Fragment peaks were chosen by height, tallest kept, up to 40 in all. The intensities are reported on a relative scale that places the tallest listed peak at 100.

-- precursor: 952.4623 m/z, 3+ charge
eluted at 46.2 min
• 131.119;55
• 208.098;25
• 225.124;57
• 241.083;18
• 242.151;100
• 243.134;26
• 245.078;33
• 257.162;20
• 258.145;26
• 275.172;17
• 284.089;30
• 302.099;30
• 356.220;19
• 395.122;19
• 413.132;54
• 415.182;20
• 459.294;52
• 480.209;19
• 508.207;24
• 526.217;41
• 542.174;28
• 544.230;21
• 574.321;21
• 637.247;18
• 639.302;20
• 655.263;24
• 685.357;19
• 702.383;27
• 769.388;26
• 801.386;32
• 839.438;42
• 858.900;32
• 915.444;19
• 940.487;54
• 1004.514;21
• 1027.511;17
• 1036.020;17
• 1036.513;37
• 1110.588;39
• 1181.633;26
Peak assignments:
y2+: 275.172
y4+: 459.294
y5+: 574.321
y6+: 702.383
y7+: 839.438
y8+: 940.487
y10+: 1110.588
y11+: 1181.633
y15++: 801.386
y19++: 1036.020
b2+: 242.151
y2-H2O+: 257.162
y2-NH3+: 258.145
y6-NH3+: 685.357
y15-CH4SO++: 769.388
b2-NH3+: 225.124
b5-NH3+: 526.217
b6-NH3+: 655.263
internal EI: 243.134
internal DE: 245.078
internal EGD-H2O: 284.089
internal EGD: 302.099
internal EIL: 356.220
internal GDEI: 415.182
y19++ iso1: 1036.513
Proposed peptides: {"LQEGDEILELNGESM(ox)AGLTHQDALQK": 0.90}
Modified residues: oxidation on M15; Formula: C119H195N33O46S; Precursor error: -0.1 ppm; Intensity explained: 68%; Protein: Pro-interleukin-16 (IL16, Q14005); Residues the ladder does not order: L1-Q2, E3-I7, L8-N11, G12-M15, G17-L18, A23-L24, Q25-K26

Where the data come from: Biological source: Homo sapiens. The digesting enzyme was trypsin. Precursors were fragmented using HCD.